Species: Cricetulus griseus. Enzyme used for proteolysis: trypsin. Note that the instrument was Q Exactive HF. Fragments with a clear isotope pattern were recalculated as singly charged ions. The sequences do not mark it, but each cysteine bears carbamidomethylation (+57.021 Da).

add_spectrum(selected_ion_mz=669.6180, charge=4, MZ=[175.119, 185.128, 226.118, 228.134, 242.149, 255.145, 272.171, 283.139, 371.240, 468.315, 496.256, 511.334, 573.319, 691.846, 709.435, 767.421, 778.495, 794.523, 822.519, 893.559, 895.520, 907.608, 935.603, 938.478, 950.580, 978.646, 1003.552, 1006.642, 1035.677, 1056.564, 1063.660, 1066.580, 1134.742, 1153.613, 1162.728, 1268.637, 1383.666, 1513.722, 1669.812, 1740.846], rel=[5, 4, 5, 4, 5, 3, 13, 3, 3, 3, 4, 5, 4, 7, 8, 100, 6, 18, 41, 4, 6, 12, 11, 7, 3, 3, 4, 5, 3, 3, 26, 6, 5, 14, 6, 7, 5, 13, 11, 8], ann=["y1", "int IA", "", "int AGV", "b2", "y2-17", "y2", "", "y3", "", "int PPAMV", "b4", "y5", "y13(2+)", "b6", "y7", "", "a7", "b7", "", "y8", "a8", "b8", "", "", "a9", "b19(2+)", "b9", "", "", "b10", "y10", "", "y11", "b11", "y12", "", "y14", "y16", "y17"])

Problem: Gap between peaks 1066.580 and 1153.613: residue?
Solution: The spacing of 87.033 matches serine (S), whose residue mass is 87.032.

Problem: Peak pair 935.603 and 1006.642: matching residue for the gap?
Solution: Peak-to-peak difference 71.039; matches alanine (A), residue mass 71.037.

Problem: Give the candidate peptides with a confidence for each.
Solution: LQLRPTLIAGVMNDSGNKPPAMVPR - very high

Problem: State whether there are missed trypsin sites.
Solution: Missed sites: 0.

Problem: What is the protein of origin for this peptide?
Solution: Glutathione S-transferase kappa (Gstk1, A0A8C2L9Y4), residues 37 to 61 (other genes whose proteins hold it: 1).